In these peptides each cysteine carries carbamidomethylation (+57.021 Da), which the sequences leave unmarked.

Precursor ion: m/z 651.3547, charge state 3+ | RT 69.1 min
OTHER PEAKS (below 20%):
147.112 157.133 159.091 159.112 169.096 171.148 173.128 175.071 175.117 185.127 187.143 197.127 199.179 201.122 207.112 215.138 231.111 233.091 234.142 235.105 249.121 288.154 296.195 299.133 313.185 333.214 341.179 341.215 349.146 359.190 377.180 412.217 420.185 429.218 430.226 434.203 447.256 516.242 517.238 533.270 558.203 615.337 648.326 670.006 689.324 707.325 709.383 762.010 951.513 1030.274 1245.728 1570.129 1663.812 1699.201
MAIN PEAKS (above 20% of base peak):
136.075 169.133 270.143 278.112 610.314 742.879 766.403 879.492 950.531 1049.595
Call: SSIAAYNPVVALGVYNVSK
Certainty: confident
Calculated mass: 1951.0415 Da
Precursor error: +0.4 ppm
Protein match: Dehydrogenase/reductase SDR family member 2, mitochondrial (DHRS2, Q13268)
Order not shown by the fragments: Y6-N7, P8-V9
Peak labels: 136.08 (Y immonium), 147.11 (y1), 157.13 (internal IA-CO), 169.13 (internal PV-CO), 173.13 (internal SI-CO), 175.07 (b2), 185.13 (internal IA), 197.13 (internal PV), 201.12 (internal SI), 207.11 (internal AY-CO), 234.14 (y2), 235.11 (internal AY), 270.14 (b3-H2O), 278.11 (internal YN), 288.15 (b3), 296.20 (internal PVV), 333.21 (y3), 341.18 (b4-H2O), 341.22 (internal VALG), 349.15 (internal AYN), 359.19 (b4), 377.18 (internal VYN), 412.22 (b5-H2O), 420.19 (internal AAYN), 430.23 (b5), 434.20 (internal GVYN), 447.26 (y4), 610.31 (y5), 689.32 (b7-H2O), 707.33 (b7), 709.38 (y6), 766.40 (y7), 879.49 (y8), 950.53 (y9), 1049.60 (y10), 1245.73 (y12)

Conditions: The sample originates from Homo sapiens. Conditions of this sample: material: urine; method: MStern blot, Q Exactive, 75 min gradient, DDA. Which fragmentation method? HCD.